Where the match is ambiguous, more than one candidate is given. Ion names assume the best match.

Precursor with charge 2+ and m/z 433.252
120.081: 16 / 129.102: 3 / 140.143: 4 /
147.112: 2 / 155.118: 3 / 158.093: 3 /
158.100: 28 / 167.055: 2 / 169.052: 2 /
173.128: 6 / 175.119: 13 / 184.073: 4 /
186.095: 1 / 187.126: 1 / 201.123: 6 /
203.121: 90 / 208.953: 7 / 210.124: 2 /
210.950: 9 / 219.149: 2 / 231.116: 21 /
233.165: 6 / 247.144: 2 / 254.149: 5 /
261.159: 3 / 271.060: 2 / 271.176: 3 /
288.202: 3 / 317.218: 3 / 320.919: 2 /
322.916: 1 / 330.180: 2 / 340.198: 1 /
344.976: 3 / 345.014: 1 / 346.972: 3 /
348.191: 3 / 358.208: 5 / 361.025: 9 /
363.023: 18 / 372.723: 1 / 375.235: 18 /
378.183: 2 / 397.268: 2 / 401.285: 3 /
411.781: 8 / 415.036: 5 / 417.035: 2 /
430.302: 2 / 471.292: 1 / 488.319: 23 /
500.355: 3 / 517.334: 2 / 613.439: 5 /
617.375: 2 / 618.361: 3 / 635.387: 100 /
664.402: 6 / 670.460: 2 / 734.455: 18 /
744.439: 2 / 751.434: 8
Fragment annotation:
y1	175.119
y2	288.202
y3	375.235
y4	488.319
y5	635.387
y6	734.455
b2	231.116
b3	378.183
y1-NH3	158.093
y2-NH3	271.176
y3-NH3	358.208
y4-NH3	471.292
y5-H2O	617.375
y5-NH3	618.361
a2	203.121
internal-LS-CO	173.128
internal-LS	201.123
internal-VF-CO	219.149
internal-FL-CO	233.165
internal-VF	247.144
internal-FL	261.159
internal-FLS-H2O	330.180
internal-FLS	348.191
imm(F)	120.081
Peptide: MVFLSLR
Estimated confidence: 0.99
Modifications: none; Chemical formula: C40H68N10O9S; Bond coverage: 6 of 6; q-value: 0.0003; Source protein: Aspartate--tRNA ligase, cytoplasmic (A0A0F7SGA7); Residues: 123-129; Neutral mass: 864.489 Da; Order not fixed by the main ion series: none

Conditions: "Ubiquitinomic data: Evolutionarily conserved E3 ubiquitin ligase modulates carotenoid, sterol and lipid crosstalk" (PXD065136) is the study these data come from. In terms of species, the sample is from Phaffia rhodozyma. Sample details: strain: CBS 6938; material: cells; time: 12 h culture; extract: K-ε-GG ubiquitin remnant peptide enrichment. Digestion protease: trypsin. Peptides were fragmented with HCD and the spectra were recorded on Q Exactive HF-X.